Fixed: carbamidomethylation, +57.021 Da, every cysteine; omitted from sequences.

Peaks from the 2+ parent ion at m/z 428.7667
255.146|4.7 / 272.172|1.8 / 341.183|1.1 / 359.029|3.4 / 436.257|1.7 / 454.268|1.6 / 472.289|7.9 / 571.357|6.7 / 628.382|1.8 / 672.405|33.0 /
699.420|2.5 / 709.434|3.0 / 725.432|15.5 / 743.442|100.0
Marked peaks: 272.172 is y2; 472.289 is y4; 743.442 is y7; 255.146 is y2-NH3; 725.432 is y7-H2O; 454.268 is b5-H2O
Proposed sequence: LSLASLPR - 90%
Modified residues: none
Molecular formula: C38H69N11O11
Share of listed intensity explained: 71%
Backbone bonds with an ion: 3 of 7
Protein's organism: Toxoplasma gondii
Neutral mass: 855.519 Da
Order not shown by the fragments: S2-A4, S5-L6, P7-R8

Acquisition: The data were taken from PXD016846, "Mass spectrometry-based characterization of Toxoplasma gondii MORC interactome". Species listed for the study: Toxoplasma gondii RH and Toxoplasma gondii PRU. Conditions of this sample: genotype: HA-Flag-tagged MORC, ku80 knockout; material: parasite cell extract, affinity purified eluate gel band; treatment: anti-FLAG pull-down of MORC. Peptides were produced with trypsin as the protease.